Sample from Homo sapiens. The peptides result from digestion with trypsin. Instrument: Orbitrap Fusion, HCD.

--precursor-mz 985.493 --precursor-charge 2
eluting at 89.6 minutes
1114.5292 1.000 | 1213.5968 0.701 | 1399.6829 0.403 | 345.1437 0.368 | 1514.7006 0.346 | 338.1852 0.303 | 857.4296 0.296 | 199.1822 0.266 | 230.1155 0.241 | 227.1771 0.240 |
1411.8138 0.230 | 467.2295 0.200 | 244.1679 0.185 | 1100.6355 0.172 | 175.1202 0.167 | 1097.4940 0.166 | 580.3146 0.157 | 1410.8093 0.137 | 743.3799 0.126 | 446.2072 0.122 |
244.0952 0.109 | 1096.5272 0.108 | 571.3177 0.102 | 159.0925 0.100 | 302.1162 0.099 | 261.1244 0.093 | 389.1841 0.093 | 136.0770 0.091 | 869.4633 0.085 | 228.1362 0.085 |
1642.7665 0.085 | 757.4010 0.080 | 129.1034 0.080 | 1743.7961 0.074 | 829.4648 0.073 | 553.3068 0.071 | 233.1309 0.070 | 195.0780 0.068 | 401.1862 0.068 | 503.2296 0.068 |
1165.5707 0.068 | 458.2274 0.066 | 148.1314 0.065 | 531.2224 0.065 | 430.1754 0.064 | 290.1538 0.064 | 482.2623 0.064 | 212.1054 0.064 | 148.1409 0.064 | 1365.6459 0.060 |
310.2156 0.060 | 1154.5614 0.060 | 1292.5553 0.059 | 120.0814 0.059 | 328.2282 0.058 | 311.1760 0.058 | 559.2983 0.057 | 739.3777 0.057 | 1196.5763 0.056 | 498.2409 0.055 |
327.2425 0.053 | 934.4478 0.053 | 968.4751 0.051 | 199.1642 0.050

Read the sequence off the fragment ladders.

The neutral mass calculated from the precursor m/z 985.493 and charge 2+ is 1968.971 Da.

The y-ion series, read from the C-terminus, with a start of 19.018 (water plus a proton):
y1 175.1202: +156.1024 = R
y2 338.1852: +163.0650 = Y
y3 467.2295: +129.0443 = E
y4 580.3146: +113.0851 = L/I
y5 743.3799: +163.0653 = Y
y6 857.4296: +114.0497 = N
y8 1114.5292: +257.0996 = possibly A + W, or E + Q
y9 1213.5968: +99.0676 = V
y10 1399.6829: +186.0861 = W
y11 1514.7006: +115.0177 = D
y12 1642.7665: +128.0659 = Q
y13 1743.7961: +101.0296 = T
Whole peptide (MH+) minus the last y ion: 226.18 = maybe L/I + L/I

Beginning at a proton (1.007), read the b ions from the N-terminus:
b2 227.1771: +226.1698 = maybe L/I + L/I
b3 328.2282: +101.0511 = T
b5 571.3177: +243.0895 = possibly D + Q, or E + N, or G + W
b6 757.4010: +186.0833 = W

Sequence with mass gaps: [gap 226.1698]TQDWV[gap 257.0996]NYLEYR. L stands for leucine or isoleucine, which have the same mass.

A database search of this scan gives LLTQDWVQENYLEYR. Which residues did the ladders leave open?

226.1698 = LL (calculated 226.168)
257.0996 = QE (calculated 257.101)
Total: 1968.958 Da calculated, 1968.971 Da from the precursor.

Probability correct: 99%
Matched peaks:
| m/z | ion |
|---|---|
| 136.0770 | Imm-Y |
| 159.0925 | Imm-W |
| 175.1202 | y1 |
| 199.1822 | a2 |
| 212.1054 | internal TQ-H2O |
| 227.1771 | b2 |
| 228.1362 | internal VQ |
| 230.1155 | internal TQ |
| 244.0952 | internal QD |
| 302.1162 | internal DW |
| 310.2156 | b3-H2O |
| 328.2282 | b3 |
| 338.1852 | y2 |
| 345.1437 | internal TQD |
| 401.1862 | internal DWV |
| 430.1754 | internal QDW |
| 458.2274 | internal LTQD |
| 467.2295 | y3 |
| 531.2224 | internal TQDW |
| 553.3068 | b5-H2O |
| 571.3177 | b5 |
| 580.3146 | y4 |
| 739.3777 | b6-H2O |
| 743.3799 | y5 |
| 757.4010 | b6 |
| 857.4296 | y6 |
| 1096.5272 | b9-NH3 |
| 1097.4940 | y8-NH3 |
| 1114.5292 | y8 |
| 1196.5763 | y9-NH3 |
| 1213.5968 | y9 |
| 1399.6829 | y10 |
| 1514.7006 | y11 |
| 1642.7665 | y12 |
| 1743.7961 | y13 |